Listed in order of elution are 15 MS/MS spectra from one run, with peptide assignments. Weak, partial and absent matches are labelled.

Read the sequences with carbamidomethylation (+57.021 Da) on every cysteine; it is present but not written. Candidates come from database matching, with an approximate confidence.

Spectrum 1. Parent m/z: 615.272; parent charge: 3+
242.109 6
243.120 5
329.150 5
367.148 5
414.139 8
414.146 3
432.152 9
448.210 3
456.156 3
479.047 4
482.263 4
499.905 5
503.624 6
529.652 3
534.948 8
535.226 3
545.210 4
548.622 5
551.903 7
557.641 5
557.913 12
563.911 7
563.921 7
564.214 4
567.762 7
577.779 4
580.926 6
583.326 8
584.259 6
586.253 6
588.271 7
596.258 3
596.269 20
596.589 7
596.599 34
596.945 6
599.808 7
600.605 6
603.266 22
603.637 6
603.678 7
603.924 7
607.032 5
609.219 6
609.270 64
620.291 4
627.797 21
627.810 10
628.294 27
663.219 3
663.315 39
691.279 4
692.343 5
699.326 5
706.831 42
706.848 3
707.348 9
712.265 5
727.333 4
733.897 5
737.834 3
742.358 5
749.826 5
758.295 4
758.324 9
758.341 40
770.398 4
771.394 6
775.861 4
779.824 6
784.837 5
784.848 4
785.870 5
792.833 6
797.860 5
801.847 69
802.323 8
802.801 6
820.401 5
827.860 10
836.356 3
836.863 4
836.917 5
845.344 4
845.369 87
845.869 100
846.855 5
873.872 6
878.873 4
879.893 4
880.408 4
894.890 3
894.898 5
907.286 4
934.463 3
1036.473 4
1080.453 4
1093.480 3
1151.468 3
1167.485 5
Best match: PSSCSATGTNRSDQYGR, probability 55%
Explained peaks: 609.27 = prec-H2O+++ | 706.83 = y13++ | 663.32 = y12++ | 628.29 = y11++ isotope | 627.80 = y11++ | 432.15 = b4 | 873.87 = y16++ | 691.28 = b7 | 414.15 = b4-H2O

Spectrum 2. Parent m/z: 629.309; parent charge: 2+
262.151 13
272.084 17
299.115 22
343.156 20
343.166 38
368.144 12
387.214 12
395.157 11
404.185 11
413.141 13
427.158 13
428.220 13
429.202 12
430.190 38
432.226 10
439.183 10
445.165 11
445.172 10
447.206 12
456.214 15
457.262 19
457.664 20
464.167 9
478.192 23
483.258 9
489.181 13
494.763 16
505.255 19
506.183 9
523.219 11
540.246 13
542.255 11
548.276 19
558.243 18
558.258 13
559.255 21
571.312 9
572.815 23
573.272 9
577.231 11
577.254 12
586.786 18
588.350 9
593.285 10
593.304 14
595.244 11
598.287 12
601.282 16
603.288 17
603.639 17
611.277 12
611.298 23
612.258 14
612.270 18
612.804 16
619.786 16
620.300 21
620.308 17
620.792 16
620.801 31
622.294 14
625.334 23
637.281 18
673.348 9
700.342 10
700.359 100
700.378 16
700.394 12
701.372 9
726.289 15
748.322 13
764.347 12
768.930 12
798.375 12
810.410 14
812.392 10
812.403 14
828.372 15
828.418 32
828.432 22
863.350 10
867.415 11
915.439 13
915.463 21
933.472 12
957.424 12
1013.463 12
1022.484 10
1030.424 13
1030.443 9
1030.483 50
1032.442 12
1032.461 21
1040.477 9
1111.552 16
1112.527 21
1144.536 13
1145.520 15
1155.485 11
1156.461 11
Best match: LNDSQAPKADAQ, probability 99%
Explained peaks: 700.36 = y7 | 1030.48 = y10 | 430.19 = b4 | 343.17 = b3 | 828.42 = y8 | 620.80 = prec-H2O++ isotope | 620.30 = prec-H2O++ | 915.46 = y9 | 620.79 = prec-NH3++ | 1111.55 = b11 | 612.26 = b6-NH3 | 810.41 = y8-H2O | 540.25 = b5-H2O | 1144.54 = y11 | 558.26 = b5 | 611.28 = b6-H2O | 1013.46 = y10-NH3 | 404.19 = y4 | 445.17 = NDSQ internal | 1022.48 = b10-H2O | 483.26 = PKADA internal

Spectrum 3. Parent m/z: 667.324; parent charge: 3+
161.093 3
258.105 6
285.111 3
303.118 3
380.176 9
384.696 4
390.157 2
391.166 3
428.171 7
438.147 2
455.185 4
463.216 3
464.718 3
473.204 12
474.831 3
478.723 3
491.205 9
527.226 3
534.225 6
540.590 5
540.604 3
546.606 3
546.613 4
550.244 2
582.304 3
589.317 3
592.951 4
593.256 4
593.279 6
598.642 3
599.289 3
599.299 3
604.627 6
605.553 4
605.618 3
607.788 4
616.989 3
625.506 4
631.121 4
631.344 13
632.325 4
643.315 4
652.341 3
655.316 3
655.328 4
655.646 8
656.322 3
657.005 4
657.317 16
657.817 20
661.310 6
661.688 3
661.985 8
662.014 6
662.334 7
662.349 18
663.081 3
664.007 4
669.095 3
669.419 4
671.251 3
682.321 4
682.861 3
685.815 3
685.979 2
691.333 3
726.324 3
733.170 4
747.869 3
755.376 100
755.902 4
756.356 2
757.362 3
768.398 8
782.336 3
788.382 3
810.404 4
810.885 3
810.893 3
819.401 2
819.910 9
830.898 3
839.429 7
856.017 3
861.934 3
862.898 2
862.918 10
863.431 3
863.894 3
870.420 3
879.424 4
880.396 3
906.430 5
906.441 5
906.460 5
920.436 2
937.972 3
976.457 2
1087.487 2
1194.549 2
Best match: TSSSQPVTCNVAHPATNTK, probability 99%
Explained peaks: 755.38 = y14++ | 657.82 = y12++ isotope | 657.32 = y12++ | 631.34 = y6 | 473.20 = b5-H2O | 862.92 = y16++ | 491.21 = b5 | 768.40 = y7 | 839.43 = y8 | 661.31 = prec-H2O+++ | 258.11 = b3-H2O | 604.63 = y17+++ | 906.44 = y17++ | 810.40 = y15-H2O++ | 384.70 = y7++ | 810.89 = b16-H2O++ | 161.09 = a2 | 463.22 = a5 | 788.38 = b8 | 810.89 = y15-NH3++ | 819.40 = y15++ | 1194.55 = y11-H2O

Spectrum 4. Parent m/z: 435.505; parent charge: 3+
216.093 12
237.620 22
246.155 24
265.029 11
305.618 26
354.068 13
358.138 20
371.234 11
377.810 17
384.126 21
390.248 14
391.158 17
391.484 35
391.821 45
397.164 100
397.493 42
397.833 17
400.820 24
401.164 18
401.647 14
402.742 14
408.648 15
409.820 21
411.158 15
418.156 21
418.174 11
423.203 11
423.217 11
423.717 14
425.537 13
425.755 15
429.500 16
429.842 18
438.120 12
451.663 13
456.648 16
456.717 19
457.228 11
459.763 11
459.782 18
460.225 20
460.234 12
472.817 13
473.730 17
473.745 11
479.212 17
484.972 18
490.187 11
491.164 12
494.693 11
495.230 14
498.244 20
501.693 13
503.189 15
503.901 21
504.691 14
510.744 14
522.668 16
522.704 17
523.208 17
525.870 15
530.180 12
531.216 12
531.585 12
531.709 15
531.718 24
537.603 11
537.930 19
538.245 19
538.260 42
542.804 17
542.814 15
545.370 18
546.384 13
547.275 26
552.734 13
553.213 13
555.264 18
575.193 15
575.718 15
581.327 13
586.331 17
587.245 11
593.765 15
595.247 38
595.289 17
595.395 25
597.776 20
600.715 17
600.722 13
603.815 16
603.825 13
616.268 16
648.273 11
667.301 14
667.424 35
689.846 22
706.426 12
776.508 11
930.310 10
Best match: DQNIEEYEAR + a calcium ion in place of two protons (+37.947 Da) (site open), probability 40%
Explained peaks: 397.16 = y9+++ | 538.26 = y4 | 595.25 = y9++ | 246.16 = y2 | 358.14 = b3 | 523.21 = y8-NH3++ isotope | 522.70 = y8-NH3++ | 429.50 = prec-H2O+++ | 408.65 = y6-H2O++ | 667.30 = y5 | 531.22 = y8++ | 930.31 = b7

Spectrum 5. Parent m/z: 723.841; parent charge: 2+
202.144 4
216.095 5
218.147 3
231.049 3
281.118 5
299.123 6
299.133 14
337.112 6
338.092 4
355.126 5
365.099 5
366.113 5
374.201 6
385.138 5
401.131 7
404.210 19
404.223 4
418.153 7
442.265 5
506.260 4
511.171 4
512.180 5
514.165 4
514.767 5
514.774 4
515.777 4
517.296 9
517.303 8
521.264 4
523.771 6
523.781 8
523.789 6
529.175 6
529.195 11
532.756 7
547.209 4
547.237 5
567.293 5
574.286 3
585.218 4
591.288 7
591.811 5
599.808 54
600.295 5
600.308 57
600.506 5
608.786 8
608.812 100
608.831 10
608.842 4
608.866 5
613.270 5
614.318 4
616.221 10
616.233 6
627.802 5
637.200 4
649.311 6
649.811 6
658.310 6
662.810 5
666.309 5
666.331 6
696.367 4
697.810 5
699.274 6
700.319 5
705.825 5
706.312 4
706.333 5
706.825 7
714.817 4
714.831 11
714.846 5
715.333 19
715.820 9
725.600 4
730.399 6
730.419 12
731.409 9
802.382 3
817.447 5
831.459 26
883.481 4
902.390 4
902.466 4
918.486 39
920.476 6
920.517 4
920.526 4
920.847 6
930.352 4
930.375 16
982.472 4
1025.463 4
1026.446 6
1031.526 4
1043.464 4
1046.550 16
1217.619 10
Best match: DDPSQSSNVLGEAK, probability 75%
Explained peaks: 608.81 = y12++ | 600.31 = y12-H2O++ isotope | 599.81 = y12-H2O++ | 404.21 = y4 | 715.33 = prec-NH3++ | 930.38 = b9 | 730.42 = y7 | 714.83 = prec-H2O++ | 517.30 = y5 | 666.33 = y13++ | 1026.45 = b10-NH3 | 817.45 = y8 | 600.30 = y12-NH3++ | 1043.46 = b10 | 1025.46 = b10-H2O | 902.39 = a9 | 218.15 = y2

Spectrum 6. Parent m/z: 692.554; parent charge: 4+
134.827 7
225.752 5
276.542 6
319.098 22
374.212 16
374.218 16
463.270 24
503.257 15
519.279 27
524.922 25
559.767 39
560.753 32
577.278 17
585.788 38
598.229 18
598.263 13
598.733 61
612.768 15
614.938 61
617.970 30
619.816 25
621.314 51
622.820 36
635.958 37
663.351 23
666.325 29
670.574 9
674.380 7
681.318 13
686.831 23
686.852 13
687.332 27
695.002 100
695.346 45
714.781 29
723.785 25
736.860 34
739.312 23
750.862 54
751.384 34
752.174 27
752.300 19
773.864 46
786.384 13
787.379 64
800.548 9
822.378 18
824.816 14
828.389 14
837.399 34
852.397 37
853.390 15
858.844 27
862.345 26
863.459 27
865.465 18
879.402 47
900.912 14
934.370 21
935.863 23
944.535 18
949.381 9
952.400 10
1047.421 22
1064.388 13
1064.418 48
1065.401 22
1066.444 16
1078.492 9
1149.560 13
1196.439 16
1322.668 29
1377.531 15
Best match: RAGLM[Oxidation]RPEDAGAMQAMDSDDEEQAR isolated at M+1, probability 80% or RAGLMRP[Oxidation]EDAGAMQAMDSDDEEQAR isolated at M+1, probability 10%
Explained peaks (top candidate): 598.73 = y10++ isotope | 750.86 = b14++ | 621.31 = b12++ | 1064.42 = y9 | 585.79 = b11++ | 687.33 = b13++ isotope | 862.35 = y7 | 686.83 = b13++ | 598.23 = y10++ | 577.28 = b11-NH3++ | 374.21 = y3 | 503.26 = y4 | 1377.53 = y12-NH3 | 900.91 = b17-NH3++ | 786.38 = b15++ | 949.38 = y8

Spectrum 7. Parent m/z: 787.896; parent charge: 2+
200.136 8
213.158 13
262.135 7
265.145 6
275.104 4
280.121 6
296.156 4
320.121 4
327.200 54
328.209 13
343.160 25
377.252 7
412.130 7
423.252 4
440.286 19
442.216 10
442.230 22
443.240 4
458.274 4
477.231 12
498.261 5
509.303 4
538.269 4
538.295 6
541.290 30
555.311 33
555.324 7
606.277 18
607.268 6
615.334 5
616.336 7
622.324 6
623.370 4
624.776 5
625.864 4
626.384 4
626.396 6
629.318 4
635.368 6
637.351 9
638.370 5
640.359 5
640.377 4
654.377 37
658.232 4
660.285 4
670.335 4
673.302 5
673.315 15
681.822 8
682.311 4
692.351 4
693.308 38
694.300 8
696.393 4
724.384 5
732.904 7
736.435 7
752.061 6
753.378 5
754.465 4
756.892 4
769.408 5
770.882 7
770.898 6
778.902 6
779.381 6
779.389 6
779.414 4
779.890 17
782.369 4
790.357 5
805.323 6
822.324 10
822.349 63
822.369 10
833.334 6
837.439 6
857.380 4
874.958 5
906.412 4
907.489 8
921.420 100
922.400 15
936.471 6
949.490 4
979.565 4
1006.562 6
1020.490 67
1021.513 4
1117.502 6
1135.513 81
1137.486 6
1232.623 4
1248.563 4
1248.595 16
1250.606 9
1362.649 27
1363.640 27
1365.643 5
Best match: LVNLDVVESESQDK, probability 99%
Explained peaks: 921.42 = y8 | 1135.51 = y10 | 1020.49 = y9 | 822.35 = y7 | 327.20 = b3 | 693.31 = y6 | 654.38 = b6 | 555.31 = b5 | 1362.65 = y12 | 343.16 = NLD internal | 442.23 = VNLD internal | 440.29 = b4 | 606.28 = y5 | 1248.60 = y11 | 673.32 = y12-NH3++ | 213.16 = b2 | 477.23 = y4 | 637.35 = b6-NH3 | 681.82 = y12++ | 736.44 = b7-NH3 | 262.14 = y2 | 538.30 = b5-NH3 | 805.32 = y7-NH3 | 1117.50 = y10-H2O | 779.39 = prec-NH3++ | 778.90 = prec-H2O++ | 626.38 = a6

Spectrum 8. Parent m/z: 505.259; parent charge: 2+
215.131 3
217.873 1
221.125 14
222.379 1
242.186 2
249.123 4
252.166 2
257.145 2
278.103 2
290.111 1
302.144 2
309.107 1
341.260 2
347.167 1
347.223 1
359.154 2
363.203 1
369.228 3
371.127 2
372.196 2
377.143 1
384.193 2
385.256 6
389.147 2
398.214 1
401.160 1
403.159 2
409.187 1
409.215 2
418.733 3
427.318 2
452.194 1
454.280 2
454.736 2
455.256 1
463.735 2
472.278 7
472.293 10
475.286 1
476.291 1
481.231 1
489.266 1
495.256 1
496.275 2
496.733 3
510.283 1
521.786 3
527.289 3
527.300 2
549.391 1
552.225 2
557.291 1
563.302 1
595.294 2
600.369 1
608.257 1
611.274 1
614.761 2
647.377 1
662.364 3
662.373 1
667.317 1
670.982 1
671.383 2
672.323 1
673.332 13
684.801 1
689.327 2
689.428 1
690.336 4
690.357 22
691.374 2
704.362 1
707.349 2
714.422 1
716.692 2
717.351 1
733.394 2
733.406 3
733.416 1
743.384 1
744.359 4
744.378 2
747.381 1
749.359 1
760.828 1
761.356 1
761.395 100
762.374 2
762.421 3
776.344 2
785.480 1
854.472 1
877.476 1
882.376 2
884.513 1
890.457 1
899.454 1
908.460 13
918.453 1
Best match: TFAW[Dioxidation]SPLR, probability 90%
Explained peaks: 761.40 = y6 | 690.36 = y5 | 221.13 = a2 | 673.33 = y5-NH3 | 908.46 = y7 | 385.26 = y3 | 249.12 = b2 | 372.20 = y6-H2O++ | 403.16 = W[Dioxidation]SP internal | 454.74 = y7++ | 454.28 = y4-H2O | 455.26 = y4-NH3 | 743.38 = y6-H2O | 377.14 = AW[Dioxidation]S internal | 890.46 = y7-H2O

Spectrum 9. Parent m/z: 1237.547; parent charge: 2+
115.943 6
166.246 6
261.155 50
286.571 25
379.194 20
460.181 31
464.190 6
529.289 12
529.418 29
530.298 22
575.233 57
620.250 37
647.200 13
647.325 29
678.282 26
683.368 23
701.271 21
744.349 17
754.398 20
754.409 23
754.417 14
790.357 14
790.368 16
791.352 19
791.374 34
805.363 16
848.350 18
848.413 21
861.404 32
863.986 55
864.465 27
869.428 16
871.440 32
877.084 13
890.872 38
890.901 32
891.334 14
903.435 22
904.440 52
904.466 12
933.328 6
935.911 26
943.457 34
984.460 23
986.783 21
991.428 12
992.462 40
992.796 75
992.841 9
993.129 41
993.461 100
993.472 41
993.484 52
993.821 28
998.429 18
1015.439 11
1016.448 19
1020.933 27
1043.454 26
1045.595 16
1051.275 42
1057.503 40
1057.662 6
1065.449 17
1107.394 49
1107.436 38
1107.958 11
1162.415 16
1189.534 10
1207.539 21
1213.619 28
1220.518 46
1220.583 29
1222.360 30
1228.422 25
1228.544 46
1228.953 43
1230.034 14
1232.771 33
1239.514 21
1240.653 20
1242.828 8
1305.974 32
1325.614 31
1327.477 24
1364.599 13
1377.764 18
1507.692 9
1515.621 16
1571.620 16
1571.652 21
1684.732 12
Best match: IFDDIGELGNGDN[Deamidated]EDDPQPDAVK, probability 60% or IFDDIGELGN[Deamidated]GDNEDDPQPDAVK, probability 25%
Explained peaks (top candidate): 261.16 = b2 | 1228.54 = y11 | 992.46 = y19++ | 1057.50 = b10-NH3 | 935.91 = y18++ | 984.46 = y9 | 754.41 = y7 | 903.44 = b8 | 1571.65 = y15 | 869.43 = y8 | 790.36 = b7 | 1684.73 = y16 | 529.29 = y5

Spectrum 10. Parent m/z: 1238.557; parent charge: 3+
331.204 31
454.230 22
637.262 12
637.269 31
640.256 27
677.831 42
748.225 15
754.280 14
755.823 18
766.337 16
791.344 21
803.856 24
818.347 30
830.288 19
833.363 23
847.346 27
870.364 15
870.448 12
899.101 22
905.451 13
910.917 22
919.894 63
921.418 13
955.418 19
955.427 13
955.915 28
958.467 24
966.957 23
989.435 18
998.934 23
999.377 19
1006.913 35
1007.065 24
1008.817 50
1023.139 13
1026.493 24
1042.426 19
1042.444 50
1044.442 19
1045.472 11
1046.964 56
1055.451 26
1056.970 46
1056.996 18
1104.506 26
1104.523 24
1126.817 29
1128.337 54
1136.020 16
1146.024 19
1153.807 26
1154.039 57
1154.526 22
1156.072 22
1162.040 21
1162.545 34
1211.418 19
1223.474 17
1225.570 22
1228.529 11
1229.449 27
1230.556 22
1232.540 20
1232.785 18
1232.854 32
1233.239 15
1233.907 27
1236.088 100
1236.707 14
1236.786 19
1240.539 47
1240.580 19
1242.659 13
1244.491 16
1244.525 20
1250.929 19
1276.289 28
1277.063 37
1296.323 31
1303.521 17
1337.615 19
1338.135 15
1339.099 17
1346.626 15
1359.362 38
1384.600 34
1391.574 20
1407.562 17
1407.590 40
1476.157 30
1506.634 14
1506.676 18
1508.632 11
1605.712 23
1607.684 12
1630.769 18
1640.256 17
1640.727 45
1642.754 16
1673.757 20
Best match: MYFLTAHHCGMGTASTAASIVVYW[Oxidation]NYQNSTCR, probability 35%
Explained peaks: 1154.04 = b22++ | 1042.44 = y8 | 1277.06 = y23++ | 1384.60 = b25-H2O++ | 1232.85 = prec-NH3+++ | 637.27 = y5 | 1104.51 = b21++ | 1605.71 = y12 | 833.36 = b15++ | 1154.53 = y20++ | 1232.54 = prec-H2O+++ | 1244.53 = y9 | 1146.02 = y20-NH3++ | 989.44 = b19-H2O++ | 1407.56 = y10 | 1506.63 = y11

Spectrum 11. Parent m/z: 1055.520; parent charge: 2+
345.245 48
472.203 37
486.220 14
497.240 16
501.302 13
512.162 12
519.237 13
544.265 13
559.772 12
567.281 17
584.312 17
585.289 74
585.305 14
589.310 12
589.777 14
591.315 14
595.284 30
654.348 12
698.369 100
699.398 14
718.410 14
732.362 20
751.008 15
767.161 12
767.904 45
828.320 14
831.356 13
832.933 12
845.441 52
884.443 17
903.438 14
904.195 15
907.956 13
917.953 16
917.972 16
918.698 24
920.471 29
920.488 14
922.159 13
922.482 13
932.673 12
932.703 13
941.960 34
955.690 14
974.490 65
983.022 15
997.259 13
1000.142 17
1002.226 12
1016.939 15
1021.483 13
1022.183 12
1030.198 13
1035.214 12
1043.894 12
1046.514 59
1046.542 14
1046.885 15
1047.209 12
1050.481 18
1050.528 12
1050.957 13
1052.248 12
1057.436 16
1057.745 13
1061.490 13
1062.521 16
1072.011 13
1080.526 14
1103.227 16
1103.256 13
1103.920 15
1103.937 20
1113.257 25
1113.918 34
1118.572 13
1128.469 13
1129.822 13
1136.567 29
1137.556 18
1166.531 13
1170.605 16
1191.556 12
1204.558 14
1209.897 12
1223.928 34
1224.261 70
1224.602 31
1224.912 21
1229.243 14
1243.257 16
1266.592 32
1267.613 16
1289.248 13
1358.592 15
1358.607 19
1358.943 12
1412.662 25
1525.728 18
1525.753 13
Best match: EVIN[Deamidated]GALFESESDEMIVVK, probability 45%
Explained peaks: 698.37 = b7 | 585.29 = b6 | 974.49 = b9 | 1046.51 = prec-H2O++ | 845.44 = b8 | 345.25 = y3 | 1136.57 = y10 | 920.47 = y8 | 1412.66 = y12 | 567.28 = b6-H2O | 903.44 = y8-NH3 | 718.41 = y6 | 1525.75 = y13 | 559.77 = y10-H2O++

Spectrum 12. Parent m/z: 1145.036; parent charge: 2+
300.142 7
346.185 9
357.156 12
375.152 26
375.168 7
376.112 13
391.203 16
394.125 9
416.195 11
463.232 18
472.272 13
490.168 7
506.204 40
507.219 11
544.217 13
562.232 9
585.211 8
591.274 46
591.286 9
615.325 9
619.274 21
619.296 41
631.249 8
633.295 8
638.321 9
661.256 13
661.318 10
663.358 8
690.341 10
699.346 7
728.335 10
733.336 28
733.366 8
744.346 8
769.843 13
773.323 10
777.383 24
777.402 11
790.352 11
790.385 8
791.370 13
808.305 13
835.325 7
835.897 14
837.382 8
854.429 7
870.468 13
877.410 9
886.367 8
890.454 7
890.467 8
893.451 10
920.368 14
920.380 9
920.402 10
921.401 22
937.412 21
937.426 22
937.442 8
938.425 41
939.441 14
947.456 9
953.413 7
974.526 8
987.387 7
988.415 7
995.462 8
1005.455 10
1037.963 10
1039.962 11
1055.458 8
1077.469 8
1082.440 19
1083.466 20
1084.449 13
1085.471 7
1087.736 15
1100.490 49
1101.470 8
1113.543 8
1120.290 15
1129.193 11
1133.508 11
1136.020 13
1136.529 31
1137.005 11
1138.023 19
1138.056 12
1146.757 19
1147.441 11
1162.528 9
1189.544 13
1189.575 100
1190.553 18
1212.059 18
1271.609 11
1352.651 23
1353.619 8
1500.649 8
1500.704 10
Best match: LTCMINGFYPSDISVEWEK, probability 99%
Explained peaks: 1189.58 = y10 | 1100.49 = b9 | 591.27 = y4 | 619.30 = b5 | 506.20 = b4 | 1136.53 = prec-NH3++ | 733.34 = b6 | 777.38 = y6 | 1352.65 = y11 | 937.43 = b8 | 1083.47 = b9-NH3 | 835.90 = y14++ | 1136.02 = prec-H2O++ | 357.16 = b3-H2O | 416.20 = MING internal | 790.35 = b7 | 1037.96 = y17++ | 690.34 = y5 | 773.32 = b7-NH3 | 920.40 = b8-NH3 | 890.47 = y7 | 375.17 = b3

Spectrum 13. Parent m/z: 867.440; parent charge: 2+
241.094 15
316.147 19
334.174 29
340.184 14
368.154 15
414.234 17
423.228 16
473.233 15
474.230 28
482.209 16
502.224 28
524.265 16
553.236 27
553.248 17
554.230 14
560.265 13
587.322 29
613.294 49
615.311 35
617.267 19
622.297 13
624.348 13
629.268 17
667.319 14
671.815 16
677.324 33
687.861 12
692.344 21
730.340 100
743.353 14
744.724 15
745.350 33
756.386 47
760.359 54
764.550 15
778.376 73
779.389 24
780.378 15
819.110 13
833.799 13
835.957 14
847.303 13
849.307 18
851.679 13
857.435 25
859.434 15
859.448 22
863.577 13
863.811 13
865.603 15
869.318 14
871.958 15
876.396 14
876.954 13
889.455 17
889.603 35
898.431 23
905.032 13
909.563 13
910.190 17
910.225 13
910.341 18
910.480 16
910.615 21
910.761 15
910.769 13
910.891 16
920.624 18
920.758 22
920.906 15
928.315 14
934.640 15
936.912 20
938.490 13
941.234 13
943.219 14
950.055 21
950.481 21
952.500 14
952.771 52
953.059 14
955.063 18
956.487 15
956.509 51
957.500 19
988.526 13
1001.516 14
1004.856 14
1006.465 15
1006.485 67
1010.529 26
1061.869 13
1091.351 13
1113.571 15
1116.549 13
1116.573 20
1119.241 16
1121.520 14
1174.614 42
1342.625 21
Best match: GYLPEPVTVTWNSGTL, probability 85%
Explained peaks: 778.38 = y7 | 760.36 = y7-H2O | 956.51 = b9 | 756.39 = b7 | 1174.61 = y11 | 677.32 = y6 | 334.17 = b3 | 857.44 = b8 | 859.43 = y8-H2O | 473.23 = y5-H2O | 938.49 = b9-H2O | 560.27 = b5

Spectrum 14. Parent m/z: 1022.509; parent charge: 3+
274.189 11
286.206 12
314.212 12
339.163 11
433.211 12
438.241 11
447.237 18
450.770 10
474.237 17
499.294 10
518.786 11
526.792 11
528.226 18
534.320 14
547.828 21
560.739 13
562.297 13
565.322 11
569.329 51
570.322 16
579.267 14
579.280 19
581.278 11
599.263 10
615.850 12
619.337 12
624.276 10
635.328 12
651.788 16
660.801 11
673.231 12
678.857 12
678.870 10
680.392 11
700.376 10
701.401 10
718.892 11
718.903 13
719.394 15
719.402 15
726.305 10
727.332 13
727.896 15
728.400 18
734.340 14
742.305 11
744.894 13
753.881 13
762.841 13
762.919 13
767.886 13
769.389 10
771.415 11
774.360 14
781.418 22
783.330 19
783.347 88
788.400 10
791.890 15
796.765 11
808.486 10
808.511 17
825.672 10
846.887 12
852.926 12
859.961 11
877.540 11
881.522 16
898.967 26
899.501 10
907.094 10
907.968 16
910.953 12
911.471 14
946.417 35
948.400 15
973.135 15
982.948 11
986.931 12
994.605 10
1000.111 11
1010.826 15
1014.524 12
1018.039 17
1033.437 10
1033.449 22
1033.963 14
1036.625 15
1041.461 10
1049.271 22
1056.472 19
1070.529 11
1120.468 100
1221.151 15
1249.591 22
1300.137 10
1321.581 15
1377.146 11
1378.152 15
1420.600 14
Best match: LVTPTPGLTLTCTVSGFSLSSYDM[Oxidation]GW[Trp->Kynurenin]VR, probability 40%
Explained peaks: 1120.47 = y9 | 783.35 = y6 | 946.42 = y7 | 1056.47 = y9-CH4SO | 447.24 = y3-NH3 | 651.79 = y11-H2O++ | 734.34 = y12++ | 560.74 = y9++ | 762.84 = y13++ | 314.21 = b3 | 846.89 = y15-H2O++ | 274.19 = y2 | 660.80 = y11++ | 1033.44 = y8

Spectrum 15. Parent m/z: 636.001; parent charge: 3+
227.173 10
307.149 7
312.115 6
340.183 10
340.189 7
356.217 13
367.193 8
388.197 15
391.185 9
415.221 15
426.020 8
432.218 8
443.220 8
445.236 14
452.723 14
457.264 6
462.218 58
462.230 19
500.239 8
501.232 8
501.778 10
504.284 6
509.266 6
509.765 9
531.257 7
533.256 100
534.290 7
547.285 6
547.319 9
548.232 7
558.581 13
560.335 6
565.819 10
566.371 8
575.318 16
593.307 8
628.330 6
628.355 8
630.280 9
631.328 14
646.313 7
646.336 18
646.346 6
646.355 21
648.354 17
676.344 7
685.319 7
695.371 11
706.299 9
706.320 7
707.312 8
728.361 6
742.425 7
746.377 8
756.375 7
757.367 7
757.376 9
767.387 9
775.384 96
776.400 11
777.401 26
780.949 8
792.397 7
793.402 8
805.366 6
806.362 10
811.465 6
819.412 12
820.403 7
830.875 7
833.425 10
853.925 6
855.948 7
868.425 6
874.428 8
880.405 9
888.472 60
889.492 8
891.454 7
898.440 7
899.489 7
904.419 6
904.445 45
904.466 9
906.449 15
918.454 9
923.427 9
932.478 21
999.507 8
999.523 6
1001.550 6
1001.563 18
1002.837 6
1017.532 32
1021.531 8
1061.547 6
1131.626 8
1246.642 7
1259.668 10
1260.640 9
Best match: unknown

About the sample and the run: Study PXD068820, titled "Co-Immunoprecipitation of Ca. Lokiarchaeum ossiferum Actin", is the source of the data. Origin (species): Candidatus Lokiarchaeum ossiferum. Sample conditions: material: formaldehyde-crosslinked cell lysate; treatment: anti-Lokiactin antibody pull-down; extract: immunoprecipitation, on-bead digest. Protease for the digest: trypsin. Data were collected on timsTOF HT.